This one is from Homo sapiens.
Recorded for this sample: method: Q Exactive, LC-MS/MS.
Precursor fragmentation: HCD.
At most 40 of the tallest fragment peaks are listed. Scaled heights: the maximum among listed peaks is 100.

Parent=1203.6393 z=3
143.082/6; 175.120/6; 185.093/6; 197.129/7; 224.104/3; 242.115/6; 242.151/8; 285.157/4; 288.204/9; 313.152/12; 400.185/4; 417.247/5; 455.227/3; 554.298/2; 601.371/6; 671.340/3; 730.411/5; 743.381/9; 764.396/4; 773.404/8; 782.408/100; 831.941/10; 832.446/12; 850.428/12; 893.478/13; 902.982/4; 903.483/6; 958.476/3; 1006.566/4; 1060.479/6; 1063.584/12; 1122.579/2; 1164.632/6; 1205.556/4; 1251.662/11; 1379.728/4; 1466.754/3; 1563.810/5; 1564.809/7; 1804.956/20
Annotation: 175.12 is y1 +R, 288.20 is y2 +L, 417.25 is y3 +E, 601.37 is y5 +AL, 730.41 is y6 +E, 893.48 is y7 +Y, 1006.57 is y8 +I, 1063.58 is y9 +G, 1164.63 is y10 +T, 1251.66 is y11 +S, 1379.73 is y13 +GA, 1466.75 is y14 +S, 1563.81 is y15 +P, 782.41 is y15²⁺, 831.94 is y16²⁺ +V, 313.15 is b3 +NPT, 1804.96 is b16, 902.98 is b16²⁺, 773.40 is y15-H2O²⁺, 850.43 is b8-H2O, 285.16 is a3, 143.08 is int(AA), 185.09 is int(PS), 197.13 is int(VP), 224.10 is int(PSG-H2O), 242.12 is int(PSG), 242.15 is int(AAV), 400.19 is int(PSGAS), 832.45 is y16²⁺+i, 903.48 is b16²⁺+i, 1564.81 is y15+i
Interpretation: NPTVEVDLYTAKGLFRAAVPSGASTGIYEALELR
Posterior probability: 0.90
Precursor mass error: +2.1 ppm
Explained intensity: 90%
Protein: Gamma-enolase (ENO2, P09104)
Species: Homo sapiens
Measured neutral mass: 3607.896 Da